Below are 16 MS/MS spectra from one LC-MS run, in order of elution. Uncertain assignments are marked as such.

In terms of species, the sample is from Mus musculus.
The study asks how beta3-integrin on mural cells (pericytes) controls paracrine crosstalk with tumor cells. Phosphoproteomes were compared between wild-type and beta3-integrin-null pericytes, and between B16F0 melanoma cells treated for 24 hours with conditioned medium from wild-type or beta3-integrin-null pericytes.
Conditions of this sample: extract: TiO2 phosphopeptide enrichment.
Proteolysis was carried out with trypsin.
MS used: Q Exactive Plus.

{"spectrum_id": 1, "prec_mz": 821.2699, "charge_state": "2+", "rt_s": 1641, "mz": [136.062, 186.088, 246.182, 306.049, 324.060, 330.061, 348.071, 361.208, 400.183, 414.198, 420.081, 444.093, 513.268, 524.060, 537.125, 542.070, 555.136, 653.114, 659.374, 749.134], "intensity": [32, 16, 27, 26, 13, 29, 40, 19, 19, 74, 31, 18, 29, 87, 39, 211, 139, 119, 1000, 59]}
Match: QGAT[+79.9663]C[+57.0215]S[+79.9663]DC[+57.0215]PKDDK - toss-up, 60%
Neutral mass: 1640.525 Da
Peak assignments:
186.088: b2

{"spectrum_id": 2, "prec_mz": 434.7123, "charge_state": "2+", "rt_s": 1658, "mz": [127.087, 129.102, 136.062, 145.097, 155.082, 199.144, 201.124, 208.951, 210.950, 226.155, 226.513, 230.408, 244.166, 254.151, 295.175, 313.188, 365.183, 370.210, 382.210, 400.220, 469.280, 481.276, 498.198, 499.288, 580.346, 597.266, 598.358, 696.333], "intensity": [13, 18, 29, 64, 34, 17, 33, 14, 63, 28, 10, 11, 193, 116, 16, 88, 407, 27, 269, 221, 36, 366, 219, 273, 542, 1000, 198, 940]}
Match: ATVVSS[+79.9663]PK - very likely, 90%; ATVVS[+79.9663]SPK - long shot, 10%
Chemical formula: C34H62N9O15P; Mass error: -0.3 ppm; Neutral mass: 867.410 Da
Peak assignments under the best match:
597.266: y5
696.333: y6
499.288: y5-H3PO4
400.220: y4-H3PO4
498.198: y4
598.358: y6-H3PO4
244.166: y2
254.151: b3-H2O
313.188: y3-H3PO4
145.097: a2
155.082: b2-H2O
201.124: int. TV
226.155: y2-H2O
129.102: y1-H2O
199.144: int. VV

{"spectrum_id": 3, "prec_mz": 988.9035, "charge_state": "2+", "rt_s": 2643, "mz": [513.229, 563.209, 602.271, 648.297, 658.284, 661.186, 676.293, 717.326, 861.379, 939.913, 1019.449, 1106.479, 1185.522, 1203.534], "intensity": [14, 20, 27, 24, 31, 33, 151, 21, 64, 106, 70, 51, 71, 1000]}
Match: AYS[+79.9663]GSDLPSGTGSGGGGADGAR - toss-up, 50%; AYSGS[+79.9663]DLPSGTGSGGGGADGAR - toss-up, 40%
From protein: E3 ubiquitin-protein ligase ZNRF2 (Znrf2, Q71FD5); Neutral mass: 1975.792 Da
Peak assignments under the best match:
1203.534: y15
676.293: b7-H3PO4
939.913: parent-H3PO4++
1185.522: y15-H2O
1019.449: y13
861.379: y11
1106.479: y14
661.186: b6
602.271: y15++
717.326: y9
563.209: b6-H3PO4

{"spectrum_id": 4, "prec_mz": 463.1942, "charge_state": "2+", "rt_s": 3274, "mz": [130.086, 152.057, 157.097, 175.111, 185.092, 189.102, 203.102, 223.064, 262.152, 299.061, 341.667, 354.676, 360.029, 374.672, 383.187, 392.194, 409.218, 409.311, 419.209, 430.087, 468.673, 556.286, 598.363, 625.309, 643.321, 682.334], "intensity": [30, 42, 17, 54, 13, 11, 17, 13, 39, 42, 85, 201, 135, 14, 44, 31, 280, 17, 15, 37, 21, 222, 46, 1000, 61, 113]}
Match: TTS[+79.9663]FFSR - toss-up, 45%; T[+79.9663]TSFFSR - long shot, 35%; TT[+79.9663]SFFSR - long shot, 20%
From protein: FERM domain-containing protein 8 (Frmd8, Q3UFK8); Neutral mass: 924.374 Da
Peak assignments under the best match:
625.309: y5-H3PO4
409.218: y3
556.286: y4
262.152: y2
392.194: y3-NH3
203.102: b2
185.092: b2-H2O

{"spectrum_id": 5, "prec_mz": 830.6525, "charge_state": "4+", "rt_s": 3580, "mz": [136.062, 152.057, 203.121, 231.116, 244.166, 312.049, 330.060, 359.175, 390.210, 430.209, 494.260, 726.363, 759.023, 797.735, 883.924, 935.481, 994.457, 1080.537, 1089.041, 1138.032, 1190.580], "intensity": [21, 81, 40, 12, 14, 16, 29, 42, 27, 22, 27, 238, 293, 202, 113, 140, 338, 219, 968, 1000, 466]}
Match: MVQASSQSLLPPAQDRPRS[+79.9663]PVPSAFSDQSR - very likely, 90%
Chemical formula: C137H224N43O49PS; Mass error: -0.2 ppm; From protein: Serine/arginine repetitive matrix protein 2 (Srrm2, Q8BTI8); Neutral mass: 3318.581 Da
Peak assignments:
1138.032: y20++
1089.041: y20-H3PO4++
1190.580: y11
994.457: y9
759.023: y20+++
883.924: y15++
359.175: b3
203.121: a2
390.210: y3
430.209: b4
231.116: b2

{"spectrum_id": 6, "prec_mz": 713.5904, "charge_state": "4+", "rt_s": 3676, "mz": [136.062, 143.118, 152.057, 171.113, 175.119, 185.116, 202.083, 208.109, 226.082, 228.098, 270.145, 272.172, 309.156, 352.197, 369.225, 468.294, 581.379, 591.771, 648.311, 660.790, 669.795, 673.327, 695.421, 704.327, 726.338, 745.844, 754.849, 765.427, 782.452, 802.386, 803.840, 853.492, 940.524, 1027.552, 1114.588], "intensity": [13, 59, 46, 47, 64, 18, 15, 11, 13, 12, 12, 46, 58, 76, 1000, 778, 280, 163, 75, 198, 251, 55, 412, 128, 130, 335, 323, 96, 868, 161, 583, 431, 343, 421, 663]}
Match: AVSS[+79.9663]PPTS[+79.9663]PRPGSAATISSSASNIVPPR - long shot, 35%; AVS[+79.9663]S[+79.9663]PPTSPRPGSAATISSSASNIVPPR - long shot, 10%; AVSS[+79.9663]PPTSPRPGS[+79.9663]AATISSSASNIVPPR - long shot, 10%; AVS[+79.9663]SPPTS[+79.9663]PRPGSAATISSSASNIVPPR - long shot, 10%
Neutral mass: 2850.332 Da
Peak assignments under the best match:
369.225: y3
782.452: y7
468.294: y4
1114.588: y11
803.840: b16-H2O++
853.492: y8
1027.552: y10
695.421: y6
940.524: y9
581.379: y5
765.427: y7-NH3
352.197: y3-NH3
175.119: y1
143.118: a2
171.113: b2
272.172: y2
185.116: y3++
202.083: int. SN

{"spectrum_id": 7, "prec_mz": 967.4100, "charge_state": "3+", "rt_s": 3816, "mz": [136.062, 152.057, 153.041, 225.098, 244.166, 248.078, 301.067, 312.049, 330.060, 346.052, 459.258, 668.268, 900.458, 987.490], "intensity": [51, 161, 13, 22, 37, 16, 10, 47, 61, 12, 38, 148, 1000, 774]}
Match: SHSESAS[+79.9663]PSALSSS[+79.9663]PNNLSPTGWSQPK - long shot, 20%; SHS[+79.9663]ESASPSALSSS[+79.9663]PNNLSPTGWSQPK - long shot, 5%; SHSES[+79.9663]ASPSALSSS[+79.9663]PNNLSPTGWSQPK - long shot, 5%
Neutral mass: 2899.208 Da
Peak assignments under the best match:
900.458: y8
987.490: y9
668.268: b7-H3PO4
459.258: y4
244.166: y2
225.098: b2

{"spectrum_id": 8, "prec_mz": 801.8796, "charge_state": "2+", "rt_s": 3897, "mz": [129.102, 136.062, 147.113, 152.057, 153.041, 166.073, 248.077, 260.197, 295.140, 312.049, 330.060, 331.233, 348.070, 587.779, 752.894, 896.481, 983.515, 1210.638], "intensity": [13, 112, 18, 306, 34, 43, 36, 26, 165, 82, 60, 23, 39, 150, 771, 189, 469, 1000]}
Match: S[+79.9663]PQNLSHAVEEALK - very likely, 90%
Chemical formula: C65H108N19O26P; Mass error: -0.3 ppm; From protein: Symplekin (Sympk, Q80X82); Neutral mass: 1601.745 Da
Peak assignments:
1210.638: y11
752.894: parent-H3PO4++
983.515: y9
896.481: y8
295.140: b3-H3PO4
587.779: b11-H3PO4++
260.197: y2
331.233: y3
147.113: y1
129.102: y1-H2O

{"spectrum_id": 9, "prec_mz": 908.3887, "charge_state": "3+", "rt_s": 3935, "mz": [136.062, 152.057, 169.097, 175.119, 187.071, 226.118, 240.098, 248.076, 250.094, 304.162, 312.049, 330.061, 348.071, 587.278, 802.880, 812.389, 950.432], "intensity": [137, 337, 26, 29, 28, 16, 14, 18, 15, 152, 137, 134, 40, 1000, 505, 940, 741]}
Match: GEEDSDVSLAPAVQQMSS[+79.9663]PQPADER - toss-up, 45%; GEEDSDVSLAPAVQQMS[+79.9663]SPQPADER - long shot, 10%
Neutral mass: 2722.144 Da
Peak assignments under the best match:
587.278: y5
812.389: y7
304.162: y2
175.119: y1
187.071: b2
169.097: int. AP
226.118: int. PQ

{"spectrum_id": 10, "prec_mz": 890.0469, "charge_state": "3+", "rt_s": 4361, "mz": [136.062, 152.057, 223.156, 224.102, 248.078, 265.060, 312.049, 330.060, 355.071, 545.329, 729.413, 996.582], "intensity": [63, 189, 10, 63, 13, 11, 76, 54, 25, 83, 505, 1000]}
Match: S[+79.9663]PGS[+79.9663]GSQSSGWHEVEPGLPSPSTLK - long shot, 15%; S[+79.9663]PGSGSQS[+79.9663]SGWHEVEPGLPSPSTLK - long shot, 10%; S[+79.9663]PGSGS[+79.9663]QSSGWHEVEPGLPSPSTLK - long shot, 10%; S[+79.9663]PGSGSQSS[+79.9663]GWHEVEPGLPSPSTLK - long shot, 10%
Neutral mass: 2667.119 Da
Peak assignments under the best match:
996.582: y10
729.413: y7
545.329: y5
224.102: b3-H3PO4
265.060: b2

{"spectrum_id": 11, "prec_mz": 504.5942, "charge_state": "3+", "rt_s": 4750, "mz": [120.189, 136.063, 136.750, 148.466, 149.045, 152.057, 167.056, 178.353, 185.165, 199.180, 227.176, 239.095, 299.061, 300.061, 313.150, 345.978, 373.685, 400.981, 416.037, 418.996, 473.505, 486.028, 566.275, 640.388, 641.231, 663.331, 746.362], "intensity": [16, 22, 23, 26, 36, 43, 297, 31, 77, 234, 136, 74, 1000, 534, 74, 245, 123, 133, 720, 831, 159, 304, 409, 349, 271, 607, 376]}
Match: ILIVTQT[+79.9663]PPYMR - very likely, 90%
Chemical formula: C66H111N16O20PS; Mass error: -0.7 ppm; From protein: La-related protein 1 (Larp1, Q6ZQ58); Neutral mass: 1510.761 Da
Peak assignments:
663.331: y5
566.275: y4
746.362: y6-H3PO4
199.180: a2
227.176: b2
373.685: y6-H3PO4++

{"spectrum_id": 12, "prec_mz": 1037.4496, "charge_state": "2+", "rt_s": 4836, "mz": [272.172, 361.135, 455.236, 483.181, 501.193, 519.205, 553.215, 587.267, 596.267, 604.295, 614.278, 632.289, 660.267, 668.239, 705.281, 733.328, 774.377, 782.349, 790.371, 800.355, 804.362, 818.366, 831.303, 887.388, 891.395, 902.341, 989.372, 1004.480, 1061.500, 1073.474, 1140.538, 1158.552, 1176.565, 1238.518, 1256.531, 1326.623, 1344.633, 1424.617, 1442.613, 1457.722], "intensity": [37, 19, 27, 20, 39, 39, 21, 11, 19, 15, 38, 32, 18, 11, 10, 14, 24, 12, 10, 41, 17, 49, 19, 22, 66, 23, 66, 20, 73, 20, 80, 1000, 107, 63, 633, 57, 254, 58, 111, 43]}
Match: SATSGDIWPGLSAYDNS[+79.9663]PR - near certain, 99%
Chemical formula: C86H129N24O34P; Mass error: +0.3 ppm; From protein: Bcl-2-associated transcription factor 1 (Bclaf1, Q8K019); Neutral mass: 2072.885 Da
Peak assignments:
1158.552: y11-H3PO4
1256.531: y11
1344.633: y12-H3PO4
1442.613: y12
1061.500: y10-H3PO4
891.395: y8-H3PO4
989.372: y8
1238.518: y11-H2O
818.366: b8
1457.722: y13-H3PO4
800.355: b8-H2O
519.205: b6
501.193: b6-H2O
614.278: b7-H2O
272.172: y2
632.289: b7
455.236: y4-H3PO4
902.341: y7
553.215: y4
1004.480: y9-H3PO4
831.303: y6
361.135: int. TSGD
804.362: y7-H3PO4
604.295: a7
733.328: y6-H3PO4
668.239: y5
790.371: a8

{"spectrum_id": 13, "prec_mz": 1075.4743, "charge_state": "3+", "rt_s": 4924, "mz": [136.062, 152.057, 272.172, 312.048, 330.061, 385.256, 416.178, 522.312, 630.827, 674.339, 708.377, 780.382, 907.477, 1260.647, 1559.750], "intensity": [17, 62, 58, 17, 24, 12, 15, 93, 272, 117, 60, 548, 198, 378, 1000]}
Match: GGEATWS[+79.9663]GSEFEISFPDSPGAQAQADHLPR - toss-up, 40%; GGEATWSGS[+79.9663]EFEISFPDSPGAQAQADHLPR - long shot, 35%; GGEATWSGSEFEIS[+79.9663]FPDSPGAQAQADHLPR - long shot, 15%
From protein: Golgi reassembly-stacking protein 1 (Gorasp1, Q91X51); Neutral mass: 3223.401 Da
Peak assignments under the best match:
1559.750: y15
780.382: y15++
1260.647: y12
630.827: y12++
907.477: y8
674.339: y13++
522.312: y4
708.377: y6
272.172: y2
416.178: b5
385.256: y3

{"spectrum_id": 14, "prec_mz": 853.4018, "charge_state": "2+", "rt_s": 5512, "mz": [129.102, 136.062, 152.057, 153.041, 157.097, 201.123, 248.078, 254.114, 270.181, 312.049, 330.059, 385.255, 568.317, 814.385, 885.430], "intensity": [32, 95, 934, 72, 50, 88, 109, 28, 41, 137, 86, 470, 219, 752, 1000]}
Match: GVLSS[+79.9663]PSLAFTT[+79.9663]PIR - toss-up, 50%; GVLS[+79.9663]SPSLAFTT[+79.9663]PIR - long shot, 25%; GVLSSPS[+79.9663]LAFTT[+79.9663]PIR - long shot, 5%
Neutral mass: 1704.789 Da
Peak assignments under the best match:
885.430: y7
814.385: y6
385.255: y3
201.123: int. LS
157.097: b2
270.181: b3
129.102: a2

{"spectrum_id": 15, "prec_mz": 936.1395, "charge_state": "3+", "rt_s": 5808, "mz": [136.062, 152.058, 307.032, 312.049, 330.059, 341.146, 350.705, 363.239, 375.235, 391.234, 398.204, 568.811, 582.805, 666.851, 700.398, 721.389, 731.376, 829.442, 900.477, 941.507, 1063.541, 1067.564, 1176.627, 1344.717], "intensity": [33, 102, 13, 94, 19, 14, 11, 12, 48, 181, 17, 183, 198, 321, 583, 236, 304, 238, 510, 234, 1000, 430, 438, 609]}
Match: TVPPPVPQDPLGS[+79.9663]PPALYAEPLDSLR - likely, 70%; T[+79.9663]VPPPVPQDPLGSPPALYAEPLDSLR - long shot, 20%
From protein: Docking protein 1 (Dok1, P97465); Neutral mass: 2805.397 Da
Peak assignments under the best match:
1063.541: y9
1344.717: y12
700.398: y6
900.477: y8
1176.627: y10
829.442: y7
721.389: y13++
391.234: int. VPPP
375.235: y3
341.146: int. PQD
350.705: y6++

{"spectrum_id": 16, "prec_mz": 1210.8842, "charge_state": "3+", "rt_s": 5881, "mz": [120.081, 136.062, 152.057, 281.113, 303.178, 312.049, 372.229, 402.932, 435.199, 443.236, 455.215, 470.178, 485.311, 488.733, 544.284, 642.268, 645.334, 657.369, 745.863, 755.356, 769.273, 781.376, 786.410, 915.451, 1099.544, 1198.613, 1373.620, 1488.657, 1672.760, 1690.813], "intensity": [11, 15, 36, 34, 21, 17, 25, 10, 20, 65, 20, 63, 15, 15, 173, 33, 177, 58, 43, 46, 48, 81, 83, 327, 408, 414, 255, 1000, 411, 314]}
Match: DYRPIPELDVYEAEGLALDDEDVEELTAS[+79.9663]QR - near certain, 98%
Chemical formula: C153H237N38O62P; Mass error: +0.3 ppm; From protein: DNA replication licensing factor MCM2 (Mcm2, P97310); Neutral mass: 3629.631 Da
Peak assignments:
1488.657: y13-H3PO4
1198.613: b10
1099.544: b9
915.451: y8-H3PO4
1690.813: b14
1373.620: y12-H3PO4
645.334: b5
544.284: y5-H3PO4
786.410: y7-H3PO4
781.376: b13++
443.236: y4-H3PO4
470.178: y3
657.369: y6-H3PO4
745.863: b12++
642.268: y5
303.178: y2
455.215: int. PELD
435.199: b3